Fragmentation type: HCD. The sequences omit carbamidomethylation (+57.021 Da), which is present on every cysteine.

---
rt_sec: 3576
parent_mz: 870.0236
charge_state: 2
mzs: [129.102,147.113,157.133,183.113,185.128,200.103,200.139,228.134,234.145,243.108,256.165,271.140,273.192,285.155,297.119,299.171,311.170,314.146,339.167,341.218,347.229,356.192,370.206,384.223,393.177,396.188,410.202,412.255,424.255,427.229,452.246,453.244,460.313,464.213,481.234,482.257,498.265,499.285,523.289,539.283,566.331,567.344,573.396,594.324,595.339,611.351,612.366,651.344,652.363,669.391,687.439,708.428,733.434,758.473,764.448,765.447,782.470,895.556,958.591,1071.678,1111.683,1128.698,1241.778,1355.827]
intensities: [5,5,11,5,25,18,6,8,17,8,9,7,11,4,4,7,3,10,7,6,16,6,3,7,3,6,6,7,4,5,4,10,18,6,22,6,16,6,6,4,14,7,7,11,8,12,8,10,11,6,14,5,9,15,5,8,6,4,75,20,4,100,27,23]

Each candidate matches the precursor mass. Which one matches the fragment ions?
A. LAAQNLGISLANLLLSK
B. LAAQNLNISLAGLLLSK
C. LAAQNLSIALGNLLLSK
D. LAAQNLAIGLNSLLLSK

A, namely LAAQNLGISLANLLLSK.

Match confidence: 99%
Fragment matches:
* 129.102 = y(1)-H2O
* 147.113 = y(1)
* 157.133 = a(2)
* 185.128 = b(2)
* 200.103 = AQ internal
* 200.139 = NL-CO internal
* 228.134 = NL internal
* 234.145 = y(2)
* 243.108 = QN internal
* 256.165 = b(3)
* 271.140 = AAQ internal
* 285.155 = NLG internal
* 299.171 = LAN internal
* 314.146 = AQN internal
* 341.218 = NLL internal
* 347.229 = y(3)
* 356.192 = QNL internal
* 384.223 = b(4)
* 412.255 = LANL internal
* 427.229 = AQNL internal
* 460.313 = y(4)
* 481.234 = b(5)-NH3
* 498.265 = b(5)
* 573.396 = y(5)
* 594.324 = b(6)-NH3
* 611.351 = b(6)
* 651.344 = b(7)-NH3
* 687.439 = y(6)
* 733.434 = y(14)-H2O 2+
* 758.473 = y(7)
* 958.591 = y(9)
* 1071.678 = y(10)
* 1128.698 = y(11)
* 1241.778 = y(12)
* 1355.827 = y(13)